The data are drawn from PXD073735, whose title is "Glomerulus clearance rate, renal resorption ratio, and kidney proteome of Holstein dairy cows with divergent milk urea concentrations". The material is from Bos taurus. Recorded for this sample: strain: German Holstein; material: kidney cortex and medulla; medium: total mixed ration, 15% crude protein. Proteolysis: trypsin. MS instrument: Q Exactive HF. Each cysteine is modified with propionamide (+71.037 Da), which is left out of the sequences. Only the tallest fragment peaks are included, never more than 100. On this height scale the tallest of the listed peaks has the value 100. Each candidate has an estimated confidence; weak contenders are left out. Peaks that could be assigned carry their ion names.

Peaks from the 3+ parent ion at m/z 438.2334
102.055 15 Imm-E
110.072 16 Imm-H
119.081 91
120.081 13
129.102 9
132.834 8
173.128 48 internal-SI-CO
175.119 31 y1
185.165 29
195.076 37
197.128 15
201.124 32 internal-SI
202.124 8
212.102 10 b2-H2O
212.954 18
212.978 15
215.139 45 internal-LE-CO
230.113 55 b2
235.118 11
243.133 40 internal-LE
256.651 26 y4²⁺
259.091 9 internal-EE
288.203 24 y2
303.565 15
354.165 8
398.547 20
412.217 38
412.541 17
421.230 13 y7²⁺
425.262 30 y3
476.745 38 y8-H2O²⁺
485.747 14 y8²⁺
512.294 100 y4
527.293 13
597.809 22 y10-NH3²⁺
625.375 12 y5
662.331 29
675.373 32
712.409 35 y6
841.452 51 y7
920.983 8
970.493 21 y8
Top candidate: TQLEESISHLR
Certainty: 99%
Could also be: none close
PTMs: none; Monoisotopic mass: 1311.6783 Da; Precursor error: +0.1 ppm; Explained intensity: 61%; Backbone bonds with an ion: 9 of 10; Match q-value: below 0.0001; From protein: MICOS complex subunit MIC26 (APOO, Q148H0); Taxon: Bos taurus; Observed mass: 1311.678 Da; Order taken from the database: T1-Q2